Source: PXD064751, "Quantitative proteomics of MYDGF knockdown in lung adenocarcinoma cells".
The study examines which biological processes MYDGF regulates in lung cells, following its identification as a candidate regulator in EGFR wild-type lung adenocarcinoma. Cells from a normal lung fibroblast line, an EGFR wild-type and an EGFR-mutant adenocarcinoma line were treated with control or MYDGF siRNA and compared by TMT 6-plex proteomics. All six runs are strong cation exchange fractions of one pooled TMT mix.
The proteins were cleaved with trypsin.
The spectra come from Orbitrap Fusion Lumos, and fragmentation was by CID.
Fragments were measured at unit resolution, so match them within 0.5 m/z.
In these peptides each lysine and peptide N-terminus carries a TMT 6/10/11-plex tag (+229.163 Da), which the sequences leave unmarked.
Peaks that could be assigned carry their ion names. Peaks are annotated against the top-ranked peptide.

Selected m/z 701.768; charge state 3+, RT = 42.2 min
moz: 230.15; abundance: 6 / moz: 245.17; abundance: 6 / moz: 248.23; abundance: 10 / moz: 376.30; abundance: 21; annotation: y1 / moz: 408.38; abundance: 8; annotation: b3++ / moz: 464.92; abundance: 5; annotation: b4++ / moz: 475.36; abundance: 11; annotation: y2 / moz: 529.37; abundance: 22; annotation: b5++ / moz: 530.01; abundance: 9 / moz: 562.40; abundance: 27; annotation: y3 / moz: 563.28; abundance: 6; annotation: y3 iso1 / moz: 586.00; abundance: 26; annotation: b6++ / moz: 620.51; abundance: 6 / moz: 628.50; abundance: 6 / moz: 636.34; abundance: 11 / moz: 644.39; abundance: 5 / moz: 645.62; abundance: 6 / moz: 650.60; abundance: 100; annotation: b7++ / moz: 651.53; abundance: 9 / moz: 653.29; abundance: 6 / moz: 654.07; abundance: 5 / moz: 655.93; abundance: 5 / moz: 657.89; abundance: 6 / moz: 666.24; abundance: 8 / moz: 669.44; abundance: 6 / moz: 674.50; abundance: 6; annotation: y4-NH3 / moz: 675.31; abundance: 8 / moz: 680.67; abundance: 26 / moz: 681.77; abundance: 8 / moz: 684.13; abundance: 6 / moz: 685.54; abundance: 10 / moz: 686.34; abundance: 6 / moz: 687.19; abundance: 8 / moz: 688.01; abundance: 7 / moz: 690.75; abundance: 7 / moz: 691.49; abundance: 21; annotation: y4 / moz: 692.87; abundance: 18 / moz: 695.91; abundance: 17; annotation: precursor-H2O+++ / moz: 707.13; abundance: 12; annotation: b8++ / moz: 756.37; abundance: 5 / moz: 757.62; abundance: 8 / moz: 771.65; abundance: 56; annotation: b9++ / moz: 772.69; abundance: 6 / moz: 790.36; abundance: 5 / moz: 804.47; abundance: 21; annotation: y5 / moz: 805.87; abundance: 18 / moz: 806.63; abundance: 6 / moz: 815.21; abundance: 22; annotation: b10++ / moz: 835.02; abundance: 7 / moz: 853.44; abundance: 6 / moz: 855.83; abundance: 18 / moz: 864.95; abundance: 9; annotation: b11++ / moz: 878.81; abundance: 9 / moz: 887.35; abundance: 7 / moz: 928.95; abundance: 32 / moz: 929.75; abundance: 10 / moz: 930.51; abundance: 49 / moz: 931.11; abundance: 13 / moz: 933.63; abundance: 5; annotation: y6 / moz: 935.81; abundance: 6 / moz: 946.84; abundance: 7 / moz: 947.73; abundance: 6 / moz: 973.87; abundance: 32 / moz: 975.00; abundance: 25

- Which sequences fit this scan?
  VKELELELESVK
Estimated confidence: 99%

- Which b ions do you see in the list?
  b3, b4, b5, b6, b7, b8, b9, b10 and b11.

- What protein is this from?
  Centriole and centriolar satellite protein OFD1 (OFD1, O75665), residues 403 to 414.

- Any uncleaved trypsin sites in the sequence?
  missed=1; after K2.

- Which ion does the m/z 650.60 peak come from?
  Identity of m/z 650.60: b7++ - the first 7 residues (VKELELE), charge 2+.